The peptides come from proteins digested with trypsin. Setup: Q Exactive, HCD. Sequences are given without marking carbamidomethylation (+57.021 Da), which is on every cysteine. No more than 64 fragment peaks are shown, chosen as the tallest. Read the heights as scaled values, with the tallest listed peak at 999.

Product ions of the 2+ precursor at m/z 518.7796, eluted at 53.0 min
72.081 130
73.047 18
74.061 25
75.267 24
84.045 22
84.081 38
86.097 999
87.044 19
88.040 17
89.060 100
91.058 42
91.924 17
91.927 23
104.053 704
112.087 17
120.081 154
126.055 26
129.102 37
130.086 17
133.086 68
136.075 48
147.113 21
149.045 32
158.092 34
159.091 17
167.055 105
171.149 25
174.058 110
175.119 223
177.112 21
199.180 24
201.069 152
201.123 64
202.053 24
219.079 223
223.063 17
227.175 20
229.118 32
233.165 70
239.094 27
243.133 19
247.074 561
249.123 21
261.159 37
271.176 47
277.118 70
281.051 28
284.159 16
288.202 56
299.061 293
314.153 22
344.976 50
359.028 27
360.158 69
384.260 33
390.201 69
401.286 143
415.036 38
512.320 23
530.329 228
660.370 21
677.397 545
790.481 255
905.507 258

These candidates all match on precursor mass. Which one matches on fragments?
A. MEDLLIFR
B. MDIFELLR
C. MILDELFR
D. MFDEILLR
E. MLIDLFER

Result: B, MDIFELLR. Matches (b and y ions) = 2 for A, 9 for B, 2 for C, 4 for D and 2 for E.

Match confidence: almost certain, 99%
Assignments:
- 84.045: imm(E-H2O)
- 86.097: imm(L/I)
- 88.040: imm(D)
- 104.053: imm(M)
- 112.087: imm(R-NH3)
- 120.081: imm(F)
- 158.092: y(1)-NH3+
- 175.119: y(1)+
- 199.180: LL-CO internal
- 201.123: DI-CO internal
- 219.079: a(2)+
- 227.175: LL internal
- 229.118: DI internal
- 233.165: IF-CO internal
- 243.133: EL internal
- 247.074: b(2)+
- 249.123: FE-CO internal
- 261.159: IF internal
- 271.176: y(2)-NH3+
- 277.118: FE internal
- 288.202: y(2)+
- 360.158: b(3)+
- 384.260: y(3)-NH3+
- 390.201: IFE internal
- 401.286: y(3)+
- 512.320: y(4)-H2O+
- 530.329: y(4)+
- 660.370: y(5)-NH3+
- 677.397: y(5)+
- 790.481: y(6)+
- 905.507: y(7)+